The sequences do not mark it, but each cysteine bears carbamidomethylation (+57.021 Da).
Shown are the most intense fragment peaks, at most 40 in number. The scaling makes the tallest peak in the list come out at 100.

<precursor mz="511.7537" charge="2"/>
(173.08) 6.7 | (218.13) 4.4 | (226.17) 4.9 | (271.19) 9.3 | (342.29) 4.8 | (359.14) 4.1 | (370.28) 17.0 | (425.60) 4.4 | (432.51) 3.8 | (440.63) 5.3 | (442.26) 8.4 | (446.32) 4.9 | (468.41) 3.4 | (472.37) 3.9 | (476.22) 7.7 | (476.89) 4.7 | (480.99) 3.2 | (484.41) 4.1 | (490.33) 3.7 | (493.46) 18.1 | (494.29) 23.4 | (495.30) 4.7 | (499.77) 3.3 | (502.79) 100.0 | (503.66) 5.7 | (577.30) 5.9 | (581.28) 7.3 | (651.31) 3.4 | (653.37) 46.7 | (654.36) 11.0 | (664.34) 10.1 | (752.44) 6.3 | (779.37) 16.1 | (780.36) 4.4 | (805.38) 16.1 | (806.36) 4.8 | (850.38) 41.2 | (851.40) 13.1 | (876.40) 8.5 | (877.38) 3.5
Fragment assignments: 173.08 b2, 226.17 b3-18, 359.14 b4, 446.32 b5, 476.22 y9^2, 490.33 y4, 502.79 p-18^2, 577.30 y5, 664.34 y6, 779.37 y7, 780.36 y7 iso1, 850.38 y8, 851.40 y8 iso1, 876.40 b9, 877.38 b9 iso1
First choice: ATADSSTELK
ID confidence: very strong
Elemental formula: C41H71N11O19
Calculated mass: 1021.4928 Da
Precursor error: +0.1 ppm
Intensity explained: 51%
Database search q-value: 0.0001
Observed mass: 1021.493 Da
Residues the ladder does not order: T7-L9

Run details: The sample analysed here came from Magallana gigas. Sample details: material: gill mitochondria; extract: phosphoprotein-enriched mitochondrial proteins. The proteins were cleaved with trypsin. Expect fragment mass errors of up to 0.5 m/z.